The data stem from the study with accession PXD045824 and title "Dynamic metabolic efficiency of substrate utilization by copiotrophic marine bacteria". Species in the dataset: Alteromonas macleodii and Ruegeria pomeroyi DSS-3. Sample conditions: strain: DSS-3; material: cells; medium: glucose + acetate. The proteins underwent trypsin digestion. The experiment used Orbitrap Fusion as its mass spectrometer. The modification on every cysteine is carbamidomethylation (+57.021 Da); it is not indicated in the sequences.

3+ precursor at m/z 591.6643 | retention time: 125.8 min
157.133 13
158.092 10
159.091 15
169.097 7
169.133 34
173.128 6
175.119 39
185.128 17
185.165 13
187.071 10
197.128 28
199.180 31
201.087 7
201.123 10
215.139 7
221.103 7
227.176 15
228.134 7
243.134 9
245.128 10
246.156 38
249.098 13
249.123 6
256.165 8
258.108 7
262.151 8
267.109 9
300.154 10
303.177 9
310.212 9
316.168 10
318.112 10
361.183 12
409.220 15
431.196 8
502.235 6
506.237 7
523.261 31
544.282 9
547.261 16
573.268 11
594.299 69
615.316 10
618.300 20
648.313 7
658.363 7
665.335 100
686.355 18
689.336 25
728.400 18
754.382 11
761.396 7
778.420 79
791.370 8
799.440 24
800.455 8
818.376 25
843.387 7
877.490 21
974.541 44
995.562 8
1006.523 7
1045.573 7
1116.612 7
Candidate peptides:
1) LLGEMLAAPVIAANFSR - very high, 99%
Modified residues: none
Mass error: +3.2 ppm
Bond coverage: 13 of 16
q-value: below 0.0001
Source protein: N-formylglutamate amidohydrolase family protein (SPO3601, Q5LMG2)
Residues: 60-76
Protein's organism: Ruegeria pomeroyi
Matched peaks:
157.133 13 int LA-CO
158.092 10 y1-NH3
159.091 15 ?
169.097 7 int AP
169.133 34 int PV-CO
173.128 6 ?
175.119 39 y1
185.128 17 int LA
185.165 13 ?
187.071 10 int GE
197.128 28 int PV
199.180 31 a2
201.087 7 ?
201.123 10 ?
215.139 7 ?
221.103 7 ?
227.176 15 b2
228.134 7 ?
243.134 9 ?
245.128 10 y2-NH3
246.156 38 ?
249.098 13 ?
249.123 6 ?
256.165 8 int LAA
258.108 7 ?
262.151 8 y2
267.109 9 ?
300.154 10 int LGE
303.177 9 ?
310.212 9 int PVI
316.168 10 int MLA
318.112 10 int GEM
361.183 12 ?
409.220 15 y3
431.196 8 int LGEM
502.235 6 ?
506.237 7 y4-NH3
523.261 31 y4
544.282 9 b5
547.261 16 ?
573.268 11 ?
594.299 69 y5
615.316 10 ?
618.300 20 ?
648.313 7 y6-NH3
658.363 7 ?
665.335 100 y6
686.355 18 ?
689.336 25 ?
728.400 18 b7
754.382 11 ?
761.396 7 y7-NH3
778.420 79 y7
791.370 8 ?
799.440 24 b8
800.455 8 ?
818.376 25 ?
843.387 7 ?
877.490 21 y8
974.541 44 y9
995.562 8 b10
1006.523 7 ?
1045.573 7 y10
1116.612 7 y11
Probably mixed in: SNQELEAAIEAAWDAR, 3+, precursor 591.95. Ions: y2 246.16, y3 361.18, y4 547.26, y5 618.30, y6 689.34, y7 818.38, b8 843.39